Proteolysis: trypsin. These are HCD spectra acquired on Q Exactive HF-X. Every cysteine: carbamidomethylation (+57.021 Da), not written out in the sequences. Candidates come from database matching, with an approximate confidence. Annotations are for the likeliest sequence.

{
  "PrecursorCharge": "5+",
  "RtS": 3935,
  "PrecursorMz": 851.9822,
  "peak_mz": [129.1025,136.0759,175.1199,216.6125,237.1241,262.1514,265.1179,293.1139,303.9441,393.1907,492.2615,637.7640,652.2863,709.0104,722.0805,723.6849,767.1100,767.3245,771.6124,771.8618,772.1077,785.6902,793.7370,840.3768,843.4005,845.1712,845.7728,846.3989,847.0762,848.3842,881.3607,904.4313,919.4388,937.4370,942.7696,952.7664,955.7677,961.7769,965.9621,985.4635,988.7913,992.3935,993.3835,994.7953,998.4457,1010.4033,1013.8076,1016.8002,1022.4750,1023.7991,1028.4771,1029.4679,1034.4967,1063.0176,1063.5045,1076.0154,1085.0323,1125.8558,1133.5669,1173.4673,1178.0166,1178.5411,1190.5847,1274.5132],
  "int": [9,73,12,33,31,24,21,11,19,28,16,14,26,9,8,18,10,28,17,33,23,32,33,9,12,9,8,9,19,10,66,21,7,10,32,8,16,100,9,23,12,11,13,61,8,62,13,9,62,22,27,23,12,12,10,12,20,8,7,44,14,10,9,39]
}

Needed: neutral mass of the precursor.
With 1.00728 as the proton mass, (m/z − 1.00728) × 5 = 4254.875 Da.

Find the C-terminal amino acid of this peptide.
R, arginine.

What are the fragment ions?
- y1, 175.1199
- y2, 262.1514
- y3, 393.1907
- y5, 652.2863
- y6, 767.3245
- y7, 881.3607
- y8, 1010.4033
- y9, 1173.4673
- y10, 1274.5132
- y10^2+, 637.7640
- b4, 492.2615
- b16^2+, 965.9621
- b17^2+, 1034.4967
- b18^2+, 1085.0323
- b18^3+, 723.6849
- b19^2+, 1133.5669
- b20^3+, 793.7370
- b21^3+, 847.0762
- b23^3+, 904.4313
- b24^3+, 942.7696
- b25^3+, 961.7769
- b26^3+, 994.7953
- b27^3+, 1028.4771
- b29^3+, 1125.8558
- y8-H2O, 992.3935
- y8-NH3, 993.3835
- b18-H2O^2+, 1076.0154
- p-H2O^5+, 848.3842
- internal-TY-CO, 237.1241
- internal-TY, 265.1179
- internal-YE, 293.1139
- imm. Y, 136.0759

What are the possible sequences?
TRHPEMLLRPENCPAQHTPICGDDGVTYENDCVMSR
Assignment confidence: 0.99